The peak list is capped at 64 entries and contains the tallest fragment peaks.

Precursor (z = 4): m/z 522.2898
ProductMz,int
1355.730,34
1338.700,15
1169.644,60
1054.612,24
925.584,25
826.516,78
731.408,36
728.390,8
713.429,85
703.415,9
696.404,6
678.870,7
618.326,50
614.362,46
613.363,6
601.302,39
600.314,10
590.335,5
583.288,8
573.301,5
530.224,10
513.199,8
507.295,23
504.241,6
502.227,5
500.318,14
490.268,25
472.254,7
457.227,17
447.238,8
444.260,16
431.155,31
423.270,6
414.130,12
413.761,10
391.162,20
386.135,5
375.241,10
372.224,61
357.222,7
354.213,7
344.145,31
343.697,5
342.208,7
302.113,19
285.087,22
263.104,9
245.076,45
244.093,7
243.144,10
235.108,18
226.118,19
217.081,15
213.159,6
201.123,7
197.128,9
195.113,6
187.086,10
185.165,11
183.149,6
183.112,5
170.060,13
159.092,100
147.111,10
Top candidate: KVFDQIWDEVIVNKPQK (0.99)
PTMs: none | Theoretical neutral mass: 2085.1259 Da | Protein: KTI12 protein (SMACR_02247, A0A8S8ZEA6) | Species: Sordaria macrospora | Precursor neutral mass: 2085.130 Da
Fragment ions: 147.111 -> y1, 159.092 -> Imm-W, 185.165 -> int. VI-CO, 213.159 -> int. VI, 217.081 -> int. DE-CO, 226.118 -> int. PQ, 235.108 -> int. FD-CO, 243.144 -> int. NK, 244.093 -> int. DQ, 245.076 -> int. DE, 263.104 -> int. FD, 302.113 -> int. WD, 344.145 -> int. DEV, 354.213 -> y3-H2O, 357.222 -> y6++, 372.224 -> y3, 375.241 -> b3, 391.162 -> int. FDQ, 413.761 -> y7++, 431.155 -> int. WDE, 457.227 -> int. DEVI, 472.254 -> b4-H2O, 490.268 -> b4, 500.318 -> y4, 530.224 -> int. WDEV, 600.314 -> b5-H2O, 601.302 -> b5-NH3, 614.362 -> y5, 618.326 -> b5, 696.404 -> y6-NH3, 703.415 -> a6, 713.429 -> y6, 731.408 -> b6, 826.516 -> y7, 925.584 -> y8, 1169.644 -> y10, 1338.700 -> y11-NH3, 1355.730 -> y11

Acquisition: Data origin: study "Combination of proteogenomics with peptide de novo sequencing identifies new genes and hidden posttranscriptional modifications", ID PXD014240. The material is from Sordaria macrospora. Sample conditions: strain: R19027 (wild type); genotype: wild type; genome: PRJNA391581; material: mycelium; time: 7 days; medium: BMM liquid medium; method: trypsin digestion, pH 8. Proteolysis: trypsin.